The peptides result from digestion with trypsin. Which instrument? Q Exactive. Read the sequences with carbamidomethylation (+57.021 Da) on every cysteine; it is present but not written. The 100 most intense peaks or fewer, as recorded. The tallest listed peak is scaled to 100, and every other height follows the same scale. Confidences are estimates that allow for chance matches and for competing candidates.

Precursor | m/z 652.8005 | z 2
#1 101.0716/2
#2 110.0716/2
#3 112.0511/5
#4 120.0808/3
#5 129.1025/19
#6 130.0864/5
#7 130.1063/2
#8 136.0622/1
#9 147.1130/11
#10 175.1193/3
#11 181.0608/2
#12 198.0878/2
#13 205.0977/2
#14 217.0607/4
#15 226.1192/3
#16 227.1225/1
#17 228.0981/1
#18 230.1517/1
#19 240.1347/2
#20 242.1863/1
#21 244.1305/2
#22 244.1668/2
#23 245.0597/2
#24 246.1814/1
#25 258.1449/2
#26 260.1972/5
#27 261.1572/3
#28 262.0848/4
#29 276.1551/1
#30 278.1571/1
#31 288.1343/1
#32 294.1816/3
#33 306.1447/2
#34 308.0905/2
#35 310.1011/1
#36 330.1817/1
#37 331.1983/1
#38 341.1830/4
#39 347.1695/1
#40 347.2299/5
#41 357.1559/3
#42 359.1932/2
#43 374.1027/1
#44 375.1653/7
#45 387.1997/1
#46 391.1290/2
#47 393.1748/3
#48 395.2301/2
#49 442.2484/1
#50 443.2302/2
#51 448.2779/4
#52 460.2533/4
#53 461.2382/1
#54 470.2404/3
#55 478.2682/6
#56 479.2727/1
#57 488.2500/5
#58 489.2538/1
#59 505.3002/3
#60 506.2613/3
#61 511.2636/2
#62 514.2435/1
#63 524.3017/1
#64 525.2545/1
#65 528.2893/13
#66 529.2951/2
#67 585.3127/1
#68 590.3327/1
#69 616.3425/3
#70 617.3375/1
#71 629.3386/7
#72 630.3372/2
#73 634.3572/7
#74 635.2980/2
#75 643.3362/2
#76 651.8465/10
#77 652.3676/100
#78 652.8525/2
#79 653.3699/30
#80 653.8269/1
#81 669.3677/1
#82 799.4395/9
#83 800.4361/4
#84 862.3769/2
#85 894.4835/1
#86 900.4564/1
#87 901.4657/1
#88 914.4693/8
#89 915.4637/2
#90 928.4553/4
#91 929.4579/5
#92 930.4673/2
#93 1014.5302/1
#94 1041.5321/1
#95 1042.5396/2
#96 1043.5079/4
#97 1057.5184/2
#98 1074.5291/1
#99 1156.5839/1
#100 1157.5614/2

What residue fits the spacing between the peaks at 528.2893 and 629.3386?
Subtraction gives 101.0493, which matches the residue mass of threonine (T) (101.0477).

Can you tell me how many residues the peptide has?
11 amino acid residues.

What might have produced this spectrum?
1. M(ox)NEDGLTPQQR - 0.99

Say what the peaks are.
175.1193 y1, 528.2893 y4, 629.3386 y5, 799.4395 y7, 914.4693 y8, 1043.5079 y9, 1157.5614 y10, 262.0848 b2, 391.1290 b3, 511.2636 y4-NH3, 198.0878 b2-CH4SO, 245.0597 b2-NH3, 374.1027 b3-NH3, 101.0716 immonium Q, 529.2951 y4 13C, 630.3372 y5 13C, 800.4361 y7 13C

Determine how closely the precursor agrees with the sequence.
The m/z calculates to 652.7986, so the error is +2.9 ppm.

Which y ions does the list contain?
y1, y4, y5, y7, y8, y9 and y10.

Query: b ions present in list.
b2 and b3.

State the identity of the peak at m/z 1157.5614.
m/z 1157.5614 is assigned as y10, that is, the last 10 residues (NEDGLTPQQR), charge 1+.